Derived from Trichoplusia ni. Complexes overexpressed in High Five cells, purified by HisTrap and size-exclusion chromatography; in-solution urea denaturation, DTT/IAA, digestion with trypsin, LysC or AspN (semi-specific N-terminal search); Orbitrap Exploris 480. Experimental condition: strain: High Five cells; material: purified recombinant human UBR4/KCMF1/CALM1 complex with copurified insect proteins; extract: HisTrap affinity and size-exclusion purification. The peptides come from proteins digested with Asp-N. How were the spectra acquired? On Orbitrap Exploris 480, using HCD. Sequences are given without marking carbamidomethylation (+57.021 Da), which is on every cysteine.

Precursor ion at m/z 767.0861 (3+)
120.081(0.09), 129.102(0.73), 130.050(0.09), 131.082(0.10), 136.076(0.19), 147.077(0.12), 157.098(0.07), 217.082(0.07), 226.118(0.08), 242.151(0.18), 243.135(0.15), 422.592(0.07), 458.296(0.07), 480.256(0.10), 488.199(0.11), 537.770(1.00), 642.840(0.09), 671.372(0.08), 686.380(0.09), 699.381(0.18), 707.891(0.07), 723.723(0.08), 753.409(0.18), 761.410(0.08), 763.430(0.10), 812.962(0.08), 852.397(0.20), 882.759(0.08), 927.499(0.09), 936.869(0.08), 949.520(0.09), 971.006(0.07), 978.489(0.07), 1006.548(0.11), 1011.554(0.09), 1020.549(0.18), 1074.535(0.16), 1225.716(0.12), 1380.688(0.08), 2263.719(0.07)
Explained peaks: 1225.716 -> y11 | 480.256 -> b8²⁺ | 1074.535 -> b9 | 537.770 -> b9²⁺ | 642.840 -> b11²⁺ | 763.430 -> b13²⁺ | 812.962 -> b14²⁺ | 927.499 -> b16²⁺ | 971.006 -> b17²⁺ | 1020.549 -> b18²⁺ | 242.151 -> y2-H2O | 243.135 -> y2-NH3 | 761.410 -> parent-NH3³⁺ | 136.076 -> imm. Y
Shortlist:
- DGRTIRYPDPLIKVNDSVQL [good, 90%]
Modifications: none | Precursor error: +1.4 ppm | Share of listed intensity explained: 45% | Backbone bonds with an ion: 8 of 19 | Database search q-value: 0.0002 | Protein match: 40S ribosomal protein S4 (LOC113495374, A0A7E5VNH5) | Position in protein: 143-162